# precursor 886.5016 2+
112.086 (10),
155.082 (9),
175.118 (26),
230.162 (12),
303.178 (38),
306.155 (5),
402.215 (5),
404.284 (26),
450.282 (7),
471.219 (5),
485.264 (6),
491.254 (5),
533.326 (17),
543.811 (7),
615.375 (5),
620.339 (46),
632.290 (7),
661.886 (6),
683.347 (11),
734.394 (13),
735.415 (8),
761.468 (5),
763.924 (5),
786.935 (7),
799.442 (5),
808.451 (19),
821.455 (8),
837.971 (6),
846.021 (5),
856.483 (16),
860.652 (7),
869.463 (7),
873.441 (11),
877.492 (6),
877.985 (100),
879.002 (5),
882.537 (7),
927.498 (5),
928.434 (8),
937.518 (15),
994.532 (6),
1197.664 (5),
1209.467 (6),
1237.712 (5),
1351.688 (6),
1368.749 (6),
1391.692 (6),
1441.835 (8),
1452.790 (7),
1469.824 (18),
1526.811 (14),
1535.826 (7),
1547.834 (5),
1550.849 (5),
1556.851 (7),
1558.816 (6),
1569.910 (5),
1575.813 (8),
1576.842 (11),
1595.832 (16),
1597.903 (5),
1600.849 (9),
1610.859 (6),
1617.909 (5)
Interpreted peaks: y1 at 175.12 | y3 at 303.18 | y8 at 873.44 | y11++ at 620.34 | y12 at 1368.75 | b1 at 404.28 | b2 at 533.33 | b10 at 1469.82 | b10++ at 735.42 | b11++ at 763.92 | b12 at 1597.90 | b12++ at 799.44 | y12-NH3 at 1351.69 | b5-NH3 at 882.54 | b9-H2O++ at 661.89 | b10-NH3 at 1452.79 | a10 at 1441.84 | p-H2O++ at 877.49 | p-NH3++ at 877.99 | Imm-R-NH3 at 112.09
Rank 1: (tmtpro)-VEPLRAELQEGAR
Estimated confidence: 95%
Mods: a TMTpro tag on the N-terminus | Molecular formula: C70[13C]7H131N21[15N]2O24 | Calculated monoisotopic mass: 1770.9913 Da | Precursor mass error: -1.5 ppm | Intensity explained: 51% | Backbone bonds with an ion: 6 of 12 | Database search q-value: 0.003 | Species: Homo sapiens | Precursor neutral mass: 1770.989 Da | Order taken from the database: P3-R5, A6-E10

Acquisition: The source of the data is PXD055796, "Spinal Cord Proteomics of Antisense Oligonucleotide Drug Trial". The sample under study is from Homo sapiens. Sample conditions: run type: fraction series; material: spinal cord tissue; extract: high-pH reversed-phase peptide fraction; fraction: 62. The proteins had been digested by trypsin. MS/MS on Orbitrap Astral, fragmentation by HCD.